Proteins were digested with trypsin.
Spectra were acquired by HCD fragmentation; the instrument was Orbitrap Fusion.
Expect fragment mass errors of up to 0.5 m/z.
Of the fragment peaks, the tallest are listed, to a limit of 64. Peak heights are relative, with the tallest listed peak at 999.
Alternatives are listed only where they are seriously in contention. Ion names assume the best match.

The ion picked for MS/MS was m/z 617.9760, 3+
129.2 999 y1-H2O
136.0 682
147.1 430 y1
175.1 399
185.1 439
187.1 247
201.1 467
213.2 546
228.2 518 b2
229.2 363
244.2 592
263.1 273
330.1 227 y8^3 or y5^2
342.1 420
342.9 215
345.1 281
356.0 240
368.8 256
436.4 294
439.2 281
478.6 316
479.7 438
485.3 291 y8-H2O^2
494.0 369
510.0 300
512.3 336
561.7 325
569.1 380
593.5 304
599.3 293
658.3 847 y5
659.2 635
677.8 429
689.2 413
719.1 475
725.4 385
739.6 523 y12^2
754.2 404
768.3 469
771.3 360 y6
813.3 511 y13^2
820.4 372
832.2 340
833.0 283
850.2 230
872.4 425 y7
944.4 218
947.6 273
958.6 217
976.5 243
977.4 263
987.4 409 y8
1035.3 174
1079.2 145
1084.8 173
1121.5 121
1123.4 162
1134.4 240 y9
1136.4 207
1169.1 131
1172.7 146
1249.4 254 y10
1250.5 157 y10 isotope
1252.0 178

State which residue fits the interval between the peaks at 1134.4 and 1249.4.
The gap is 115.0, which matches aspartate (D), residue mass 115.0.

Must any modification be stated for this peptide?
No, none.

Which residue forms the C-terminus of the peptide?
Lysine, written K.

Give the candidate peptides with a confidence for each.
VQFDIDFDTLPREEK, confident